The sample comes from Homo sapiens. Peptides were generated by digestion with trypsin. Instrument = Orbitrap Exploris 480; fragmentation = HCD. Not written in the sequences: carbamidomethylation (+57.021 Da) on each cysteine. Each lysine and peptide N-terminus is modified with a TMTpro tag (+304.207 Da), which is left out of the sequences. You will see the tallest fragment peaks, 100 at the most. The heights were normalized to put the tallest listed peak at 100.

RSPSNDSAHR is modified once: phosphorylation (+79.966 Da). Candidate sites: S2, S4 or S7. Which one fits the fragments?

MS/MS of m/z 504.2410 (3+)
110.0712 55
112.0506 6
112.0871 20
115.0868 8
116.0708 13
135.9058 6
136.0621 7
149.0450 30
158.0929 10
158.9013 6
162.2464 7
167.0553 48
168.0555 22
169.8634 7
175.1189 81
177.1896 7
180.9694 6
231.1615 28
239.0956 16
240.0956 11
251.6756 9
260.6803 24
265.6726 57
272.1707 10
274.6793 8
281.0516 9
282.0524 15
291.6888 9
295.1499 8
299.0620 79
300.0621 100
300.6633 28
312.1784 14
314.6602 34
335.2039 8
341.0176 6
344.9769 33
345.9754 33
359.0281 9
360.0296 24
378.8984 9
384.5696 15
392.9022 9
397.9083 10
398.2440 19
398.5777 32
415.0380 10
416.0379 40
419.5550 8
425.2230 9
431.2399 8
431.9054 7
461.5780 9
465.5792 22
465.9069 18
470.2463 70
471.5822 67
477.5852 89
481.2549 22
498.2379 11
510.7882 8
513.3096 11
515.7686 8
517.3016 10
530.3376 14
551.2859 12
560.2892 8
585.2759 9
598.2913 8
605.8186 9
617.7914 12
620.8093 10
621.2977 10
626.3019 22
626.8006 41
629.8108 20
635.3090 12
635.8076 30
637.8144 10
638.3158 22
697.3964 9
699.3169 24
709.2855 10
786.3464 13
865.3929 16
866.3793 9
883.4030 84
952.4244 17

The peptide is RS[Phospho]PSNDSAHR, with the modification on S2. A modification at S2 accounts for b2++ at 314.6602, y7 at 786.3464 and y8 at 883.4030, whereas one at S4 does not. The fragment evidence, b2++ at 314.6602, y4 at 470.2463 and y8 at 883.4030, agrees with S2 but not with S7.

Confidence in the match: 0.99
Peak labels: 883.40 is y8 | 175.12 is y1 | 470.25 is y4 | 471.58 is parent-H3PO4+++ | 265.67 is b2-H3PO4++ | 110.07 is imm H | 314.66 is b2++ | 231.16 is b1++ | 699.32 is y6 | 112.09 is imm R-NH3 | 952.42 is y9-H3PO4 | 865.39 is y8-H2O | 530.34 is b2-H3PO4 | 312.18 is y2 | 786.35 is y7 | 551.29 is b8-H3PO4++ | 498.24 is parent-H2O+++ | 158.09 is y1-NH3 | 866.38 is y8-NH3 | 585.28 is y5 | 515.77 is b7-H3PO4++ | 295.15 is y2-NH3